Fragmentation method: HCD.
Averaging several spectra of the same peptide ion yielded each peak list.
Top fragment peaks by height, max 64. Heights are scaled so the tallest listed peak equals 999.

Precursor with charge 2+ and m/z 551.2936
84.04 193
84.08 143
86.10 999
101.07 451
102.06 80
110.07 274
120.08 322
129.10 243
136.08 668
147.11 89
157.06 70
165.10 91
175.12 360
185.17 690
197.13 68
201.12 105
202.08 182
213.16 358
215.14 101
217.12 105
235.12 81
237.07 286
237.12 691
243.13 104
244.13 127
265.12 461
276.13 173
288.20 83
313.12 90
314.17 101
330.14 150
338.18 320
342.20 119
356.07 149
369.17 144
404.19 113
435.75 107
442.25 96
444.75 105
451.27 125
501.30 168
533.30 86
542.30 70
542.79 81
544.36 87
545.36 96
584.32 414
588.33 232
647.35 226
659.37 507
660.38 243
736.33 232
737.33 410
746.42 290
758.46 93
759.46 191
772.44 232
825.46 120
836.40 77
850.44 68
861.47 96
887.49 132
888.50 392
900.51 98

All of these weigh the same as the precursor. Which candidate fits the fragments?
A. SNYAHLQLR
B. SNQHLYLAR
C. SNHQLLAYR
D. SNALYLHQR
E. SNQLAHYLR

E, peptide SNQLAHYLR.

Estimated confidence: 99%
Peaks accounted for:
84.04	immonium Q-17
86.10	immonium L/I
101.07	immonium Q
110.07	immonium H
136.08	immonium Y
175.12	y1
202.08	b2
288.20	y2
313.12	b3-17
330.14	b3
442.25	y7-17^2+
451.27	y3
588.33	y4
659.37	y5
660.38	y5 M+1
772.44	y6
900.51	y7